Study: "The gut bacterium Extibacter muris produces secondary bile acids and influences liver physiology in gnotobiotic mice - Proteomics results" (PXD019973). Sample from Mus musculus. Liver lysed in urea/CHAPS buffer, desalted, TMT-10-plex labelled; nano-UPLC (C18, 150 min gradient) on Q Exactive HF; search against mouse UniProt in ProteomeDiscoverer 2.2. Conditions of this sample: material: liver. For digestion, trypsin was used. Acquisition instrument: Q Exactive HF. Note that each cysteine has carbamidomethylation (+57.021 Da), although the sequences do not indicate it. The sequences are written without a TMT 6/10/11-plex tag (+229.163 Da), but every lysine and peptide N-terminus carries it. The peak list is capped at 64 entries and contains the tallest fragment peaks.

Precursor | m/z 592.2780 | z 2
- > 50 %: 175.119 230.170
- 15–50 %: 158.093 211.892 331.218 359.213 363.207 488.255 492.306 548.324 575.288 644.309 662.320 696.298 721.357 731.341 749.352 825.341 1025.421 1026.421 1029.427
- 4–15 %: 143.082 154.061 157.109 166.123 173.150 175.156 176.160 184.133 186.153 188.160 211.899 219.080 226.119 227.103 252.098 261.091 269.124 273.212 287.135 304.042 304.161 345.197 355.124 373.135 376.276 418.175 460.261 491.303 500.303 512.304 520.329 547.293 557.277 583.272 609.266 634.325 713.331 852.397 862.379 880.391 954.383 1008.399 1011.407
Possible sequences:
1) EESSSMER	0.99
Chemical formula: C43[13C]4H79N12[15N]O20S
Calculated monoisotopic mass: 1182.5390 Da
Error: +2.1 ppm
Bond coverage: 7 of 7
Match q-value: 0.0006
Protein match: Major urinary protein 3 (Mup3, P04939)
Residues: 23-30
Cleavage: one end was not made by the enzyme
Stretches of unproven order: none
Fragment matches: 230.170 (intact tag); 175.119 (y1); 749.352 (b5); 731.341 (b5-H2O); 662.320 (b4); 359.213 (b1); 488.255 (b2); 158.093 (y1-NH3); 696.298 (y6); 825.341 (y7); 331.218 (a1); 721.357 (a5); 575.288 (b3); 644.309 (b4-H2O); 287.135 (y2-NH3); 634.325 (a4); 852.397 (a6); 261.091 (internal ME); 460.261 (a2); 609.266 (y5); 880.391 (b6); 418.175 (y3-NH3); 547.293 (a3); 157.109 (y1-H2O); 862.379 (b6-H2O); 583.272 (precursor-H2O++); 557.277 (b3-H2O); 219.080 (internal SM); 304.161 (y2)